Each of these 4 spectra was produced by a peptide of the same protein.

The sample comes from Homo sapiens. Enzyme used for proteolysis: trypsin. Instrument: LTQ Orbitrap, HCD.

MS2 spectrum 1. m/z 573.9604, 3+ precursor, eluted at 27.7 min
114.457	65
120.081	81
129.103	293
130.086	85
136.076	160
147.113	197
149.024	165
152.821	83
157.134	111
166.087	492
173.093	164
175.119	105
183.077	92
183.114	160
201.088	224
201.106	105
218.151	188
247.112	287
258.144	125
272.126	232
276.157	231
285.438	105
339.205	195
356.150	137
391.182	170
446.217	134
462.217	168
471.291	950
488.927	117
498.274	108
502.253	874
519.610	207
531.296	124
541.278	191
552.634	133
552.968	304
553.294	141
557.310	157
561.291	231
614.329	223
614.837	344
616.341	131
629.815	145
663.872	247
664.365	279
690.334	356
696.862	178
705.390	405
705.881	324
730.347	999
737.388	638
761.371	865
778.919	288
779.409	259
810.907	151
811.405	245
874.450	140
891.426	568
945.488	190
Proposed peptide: VM[Oxidation]M[Oxidation]VNGDHRIGIFAK
Chance of being right: 99%
Competing matches: none in contention
Peaks accounted for: y8++ at 471.29; y13++ at 737.39; y13-CH4SO++ at 705.39; y1-H2O+ at 129.10; b2+ at 247.11; y12++ at 663.87; y14++ iso1 at 811.41; y1+ at 147.11; y2+ at 218.15; y3++ at 183.11; y10++ at 557.31; y14++ at 810.91; precursor-CH4SO+++ at 552.63; y1-NH3+ at 130.09; immonium F at 120.08
Apparently also in the isolation window: EAALAEVADEK, charge 2, m/z 573.29; its peaks: b2+ at 201.09; b3+ at 272.13; y2+ at 276.16; y3+ at 391.18; y5+ at 561.29; y6+ at 690.33; y7+ at 761.37; y8+ at 874.45; y9+ at 945.49

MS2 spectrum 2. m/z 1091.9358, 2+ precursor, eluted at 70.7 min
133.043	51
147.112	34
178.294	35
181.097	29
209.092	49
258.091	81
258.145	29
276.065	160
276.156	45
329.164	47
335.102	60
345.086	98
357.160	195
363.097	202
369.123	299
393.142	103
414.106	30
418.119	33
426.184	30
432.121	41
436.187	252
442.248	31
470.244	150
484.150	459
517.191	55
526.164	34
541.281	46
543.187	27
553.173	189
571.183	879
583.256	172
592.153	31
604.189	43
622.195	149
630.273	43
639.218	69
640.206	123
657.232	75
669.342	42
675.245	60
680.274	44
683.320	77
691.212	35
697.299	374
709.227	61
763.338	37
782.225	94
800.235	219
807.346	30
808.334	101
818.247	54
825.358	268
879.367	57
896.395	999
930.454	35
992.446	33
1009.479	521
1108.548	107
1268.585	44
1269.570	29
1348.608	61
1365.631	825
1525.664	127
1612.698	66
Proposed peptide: [Gln->pyro-Glu]-QPC[Carbamidomethyl]DSSC[Carbamidomethyl]PC[Carbamidomethyl]VIAQNFC[Carbamidomethyl]EK
Chance of being right: 99%
Competing matches: none in contention
Peaks accounted for: y7+ at 896.40; b5+ at 571.18; y11+ at 1365.63; y8+ at 1009.48; b4+ at 484.15; y5+ at 697.30; b3+ at 369.12; y6+ at 825.36; y3+ at 436.19; b7-H2O+ at 800.24; internal C[Carbamidomethyl]DS at 363.10; internal PC[Carbamidomethyl]V at 357.16; b5-H2O+ at 553.17; y4+ at 583.26; internal C[Carbamidomethyl]D at 276.07; internal PC[Carbamidomethyl]VI at 470.24; y12+ at 1525.66; b6-H2O+ at 640.21; y9+ at 1108.55; y6-NH3+ at 808.33; internal C[Carbamidomethyl]DS-H2O at 345.09; internal PC[Carbamidomethyl] at 258.09; y11++ at 683.32; y13+ at 1612.70; y11-NH3+ at 1348.61; internal SSC[Carbamidomethyl] at 335.10; y7-NH3+ at 879.37; internal C[Carbamidomethyl]PC[Carbamidomethyl]V at 517.19; b7+ at 818.25; immonium C(cam) at 133.04; b2+ at 209.09; internal PC[Carbamidomethyl]VIA at 541.28; y2+ at 276.16; y10+ at 1268.59; y5-NH3+ at 680.27; internal PC[Carbamidomethyl]VIAQ at 669.34; y12++ at 763.34; y1+ at 147.11; y8-NH3+ at 992.45; y6-H2O+ at 807.35; a2+ at 181.10; y2-H2O+ at 258.15; a5+ at 543.19

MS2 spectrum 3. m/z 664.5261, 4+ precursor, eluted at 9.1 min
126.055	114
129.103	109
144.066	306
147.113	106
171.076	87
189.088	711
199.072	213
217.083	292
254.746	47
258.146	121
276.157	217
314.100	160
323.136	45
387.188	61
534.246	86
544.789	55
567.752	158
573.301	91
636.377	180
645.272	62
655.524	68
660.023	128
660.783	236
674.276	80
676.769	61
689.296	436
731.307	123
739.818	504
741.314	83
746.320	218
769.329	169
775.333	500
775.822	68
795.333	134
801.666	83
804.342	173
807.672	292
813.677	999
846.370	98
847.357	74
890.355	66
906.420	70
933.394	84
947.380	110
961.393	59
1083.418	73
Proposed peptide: DTDSDREAGTETGGENNDKEEEEK
Chance of being right: 99%
Competing matches: none in contention
Peaks accounted for: y22+++ at 813.68; a2+ at 189.09; y13++ at 739.82; y21+++ at 775.33; y12++ at 689.30; b2+ at 217.08; y11++ at 660.78; y20+++ at 746.32; y2+ at 276.16; b2-H2O+ at 199.07; y14++ at 804.34; b3-H2O+ at 314.10; y9++ at 567.75; y14-H2O++ at 795.33; precursor-H2O++++ at 660.02; y13-NH3++ at 731.31; y2-H2O+ at 258.15; b9+ at 947.38; y1-H2O+ at 129.10; y1+ at 147.11; y4+ at 534.25; y23+++ at 847.36; y7+ at 906.42; b8+ at 890.36; y5-H2O+ at 645.27; y3-H2O+ at 387.19

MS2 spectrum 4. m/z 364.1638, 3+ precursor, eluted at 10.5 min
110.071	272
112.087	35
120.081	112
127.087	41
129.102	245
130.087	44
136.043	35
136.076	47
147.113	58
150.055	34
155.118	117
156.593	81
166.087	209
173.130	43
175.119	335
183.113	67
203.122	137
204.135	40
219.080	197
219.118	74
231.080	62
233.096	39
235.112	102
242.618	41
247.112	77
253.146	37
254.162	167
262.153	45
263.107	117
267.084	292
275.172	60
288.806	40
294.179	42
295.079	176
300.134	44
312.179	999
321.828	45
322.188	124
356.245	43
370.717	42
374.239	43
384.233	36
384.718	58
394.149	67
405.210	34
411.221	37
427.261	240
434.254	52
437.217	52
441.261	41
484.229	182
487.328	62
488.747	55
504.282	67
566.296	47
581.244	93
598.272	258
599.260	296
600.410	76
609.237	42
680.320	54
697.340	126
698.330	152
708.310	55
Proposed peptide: VM[Oxidation]M[Oxidation]VNGDHR
Chance of being right: 99%
Competing matches: none in contention
Peaks accounted for: y2+ at 312.18; y1+ at 175.12; immonium H at 110.07; y5+ at 598.27; y4+ at 484.23; y6+ at 697.34; y5-NH3+ at 581.24; y2++ at 156.59; b2+ at 247.11; a2+ at 219.12; b3+ at 394.15; b2-CH4SO+ at 183.11; y6-NH3+ at 680.32; y4++ at 242.62; immonium R-NH3 at 112.09

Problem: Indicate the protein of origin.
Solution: Histone-lysine N-methyltransferase EZH2 (EZH2, Q15910).

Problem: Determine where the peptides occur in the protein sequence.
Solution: DTDSDREAGTETGGENNDKEEEEK (377-400), QPCDSSCPCVIAQNFCEK (528-545), VMMVNGDHR (699-707), VMMVNGDHRIGIFAK (699-713).

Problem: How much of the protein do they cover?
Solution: Covered: 57 of 746 residues = 8%.